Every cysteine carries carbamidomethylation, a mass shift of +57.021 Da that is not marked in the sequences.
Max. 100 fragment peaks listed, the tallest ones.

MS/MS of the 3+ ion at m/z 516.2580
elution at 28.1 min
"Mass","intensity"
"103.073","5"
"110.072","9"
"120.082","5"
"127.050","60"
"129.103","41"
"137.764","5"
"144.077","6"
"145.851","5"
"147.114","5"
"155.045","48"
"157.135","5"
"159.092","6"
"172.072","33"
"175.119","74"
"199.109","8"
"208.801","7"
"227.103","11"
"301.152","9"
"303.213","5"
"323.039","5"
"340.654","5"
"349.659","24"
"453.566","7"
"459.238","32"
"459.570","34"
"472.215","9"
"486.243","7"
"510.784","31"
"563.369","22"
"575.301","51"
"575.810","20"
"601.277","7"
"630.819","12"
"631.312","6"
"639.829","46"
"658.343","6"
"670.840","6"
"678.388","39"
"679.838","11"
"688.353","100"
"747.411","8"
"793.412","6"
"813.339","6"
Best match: GNPEEARN[+0.9840]DFLKR (confident, 98%)
Chemical formula: C65H103N21O23; Cleavages seen: 9 of 12; Protein match: Dehydrogenase/reductase SDR family member 6 (BDH2, Q9BUT1); Residues: 193-205; Taxon: Homo sapiens; Residues whose order the peaks leave open: G1-N2, A6-R7, F10-L11
Explained peaks: 175.119 = y1 | 303.213 = y2 | 563.369 = y4 | 678.388 = y5 | 793.412 = y6 | 510.784 = y8^2 | 575.301 = y9^2 | 639.829 = y10^2 | 688.353 = y11^2 | 459.238 = y11^3 | 172.072 = b2 | 630.819 = y10-18^2 | 631.312 = y10-17^2 | 679.838 = y11-17^2 | 155.045 = b2-17 | 144.077 = a2 | 199.109 = int(PE-28) | 227.103 = int(PE) | 472.215 = int(EARN[+0.9840]) | 120.082 = immonium F | 459.570 = y11^3 M+1

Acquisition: Sample organism: Homo sapiens. Recorded for this sample: run type: fraction series; material: kidney cortex biopsy, pooled; fraction: gel slice 18. Cleaved with trypsin. The mass spectrometer was Q Exactive HF.